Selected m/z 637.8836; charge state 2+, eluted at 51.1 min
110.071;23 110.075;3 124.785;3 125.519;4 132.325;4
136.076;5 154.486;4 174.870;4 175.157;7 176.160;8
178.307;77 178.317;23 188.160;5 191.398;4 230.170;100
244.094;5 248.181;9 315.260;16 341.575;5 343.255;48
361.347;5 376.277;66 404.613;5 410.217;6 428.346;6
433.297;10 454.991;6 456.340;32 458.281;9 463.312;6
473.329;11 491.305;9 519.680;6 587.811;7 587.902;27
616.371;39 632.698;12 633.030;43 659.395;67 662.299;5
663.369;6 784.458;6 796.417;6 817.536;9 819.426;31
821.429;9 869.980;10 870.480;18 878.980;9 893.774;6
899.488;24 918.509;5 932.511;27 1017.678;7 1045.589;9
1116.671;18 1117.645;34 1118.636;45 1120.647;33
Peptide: (tmt)-LLC(cam)PADK(tmt) 0.50; else (tmt)-ILC(cam)PADK(tmt) 0.50
Observed mass: 1273.753 Da
Peaks accounted for for the first candidate:
  230.170 cleaved tag
  315.260 a1
  343.255 b1
  376.277 y1
  410.217 y5++
  428.346 a2
  456.340 b2
  491.305 y2
  616.371 b3
  659.395 y4
  784.458 b5
  819.426 y5
  899.488 b6
  932.511 y6

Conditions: The sample originates from Arabidopsis thaliana. Recorded for this sample: strain: Col-4; material: seedlings; genotype: wild type; medium: half-strength Murashige and Skoog, 1% sucrose, agar; fraction: 5. The protein sample was treated with trypsin for digestion. Data were collected with HCD fragmentation on Orbitrap Fusion Lumos.